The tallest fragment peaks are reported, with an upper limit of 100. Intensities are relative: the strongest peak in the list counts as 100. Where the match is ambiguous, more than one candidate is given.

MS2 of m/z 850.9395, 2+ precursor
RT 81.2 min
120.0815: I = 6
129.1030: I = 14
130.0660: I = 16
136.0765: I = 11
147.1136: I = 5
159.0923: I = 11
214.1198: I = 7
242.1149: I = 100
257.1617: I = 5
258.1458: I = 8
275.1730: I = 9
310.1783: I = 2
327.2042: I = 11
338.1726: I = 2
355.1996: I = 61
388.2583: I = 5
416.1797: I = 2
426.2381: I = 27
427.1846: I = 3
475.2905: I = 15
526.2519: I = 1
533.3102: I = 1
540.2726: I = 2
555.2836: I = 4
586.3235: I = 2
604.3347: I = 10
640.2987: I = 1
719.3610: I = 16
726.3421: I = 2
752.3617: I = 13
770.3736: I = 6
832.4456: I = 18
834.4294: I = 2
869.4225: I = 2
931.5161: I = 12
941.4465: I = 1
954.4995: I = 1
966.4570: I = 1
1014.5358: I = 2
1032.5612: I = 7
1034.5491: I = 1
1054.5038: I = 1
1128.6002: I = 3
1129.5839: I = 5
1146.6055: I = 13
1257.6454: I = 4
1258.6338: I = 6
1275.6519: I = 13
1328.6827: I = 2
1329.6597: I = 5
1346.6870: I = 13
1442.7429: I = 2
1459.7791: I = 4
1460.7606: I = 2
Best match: [Acetyl]-AQLAENTVLDESIQK - 99%
Modified residues: acetylation on the N-terminus
Intensity explained: 86%
Cleavages seen: 13 of 14
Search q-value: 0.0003
From protein: Peroxiredoxin (PF3D7_1027300, Q8IJD0)
Protein positions: 2-16
Observed mass: 1699.864 Da
Stretches of unproven order: A1-Q2
Fragment matches: 242.1149 b2; 355.1996 b3; 426.2381 b4; 832.4456 y7; 719.3610 y6; 475.2905 y4; 129.1030 y1-18; 752.3617 b7-18; 1346.6870 y12; 1275.6519 y11; 1146.6055 y10; 931.5161 y8; 327.2042 a3; 604.3347 y5; 275.1730 y2; 258.1458 y2-17; 214.1198 a2; 1032.5612 y9; 1258.6338 y11-17; 770.3736 b7; 257.1617 y2-18; 147.1136 y1; 1329.6597 y12-17; 1129.5839 y10-17; 388.2583 y3; 1459.7791 y13; 1257.6454 y11-18; 555.2836 b5; 1128.6002 y10-18; 1328.6827 y12-18; 338.1726 b3-17; 1442.7429 y13-17; 586.3235 y5-18; 416.1797 int AENT

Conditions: Taxonomy: Plasmodium falciparum 3D7. Sample details: strain: 3D7. Proteins were cut into peptides with trypsin. Measured on Q Exactive HF-X (HCD).